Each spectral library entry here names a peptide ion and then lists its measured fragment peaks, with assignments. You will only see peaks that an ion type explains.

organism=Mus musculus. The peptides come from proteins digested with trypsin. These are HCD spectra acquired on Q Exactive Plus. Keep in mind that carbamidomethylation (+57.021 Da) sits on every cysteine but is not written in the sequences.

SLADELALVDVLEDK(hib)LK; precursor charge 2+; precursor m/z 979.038
129.102   10 [y1-H2O]
147.113   9 [y1]
173.129   49 [a2]
185.129   13 [LA internal]
187.072   13 [AD internal]
201.124   34 [b2]
243.134   13 [EL internal]
245.078   21 [DE internal]
254.150   13 [b3-H2O]
260.197   7 [y2]
272.162   14 [b3]
300.156   9 [LAD internal]
314.171   10 [ELA internal]
316.115   25 [ADE internal]
330.167   13 [DK(hib) internal]
358.163   32 [DEL internal]
369.177   10 [b4-H2O]
387.191   13 [b4]
429.197   22 [LADE internal]
441.198   7 [EDK(hib)-H2O internal]
459.209   9 [EDK(hib) internal]
474.328   39 [y3]
498.219   28 [b5-H2O]
516.231   16 [b5]
589.361   30 [y4]
601.321   7 [a6]
611.303   18 [b6-H2O]
629.317   10 [b6]
672.359   7 [a7]
682.343   20 [b7-H2O]
700.350   17 [b7]
718.398   24 [y5]
831.486   41 [y6]
930.553   36 [y7]
1045.581   100 [y8]
1144.648   59 [y9]
1257.739   30 [y10]
1328.771   27 [y11]
1441.862   8 [y12]
Posterior probability: 0.90

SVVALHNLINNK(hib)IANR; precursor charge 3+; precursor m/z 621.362
110.072   24 [immonium H]
159.113   100 [a2]
175.120   17 [y1]
187.109   39 [b2]
251.152   7 [LH internal]
252.110   15 [HN internal]
272.136   9 [y2-NH3]
286.176   9 [b3]
289.162   11 [y2]
322.190   6 [ALH internal]
329.186   4 [NK(hib) internal]
343.177   5 [y3-NH3]
357.217   7 [b4]
360.200   42 [y3]
365.193   11 [LHN internal]
436.236   5 [ALHN internal]
443.230   6 [NNK(hib) internal]
456.259   5 [y4-NH3]
473.286   53 [y4]
478.282   6 [LHNL internal]
607.363   9 [b6]
687.430   16 [y5]
688.378   12 [y11-NH3++]
696.901   8 [y11++]
721.400   19 [b7]
801.464   20 [y6]
834.485   24 [b8]
838.487   5 [y14++]
898.475   11 [y7-NH3]
915.504   42 [y7]
947.584   9 [b9]
1011.572   8 [y8-NH3]
1028.590   10 [y8]
1141.679   9 [y9]
1175.672   5 [b11]
1238.710   6 [y10-NH3]
1255.722   15 [y10]
Posterior probability: 0.90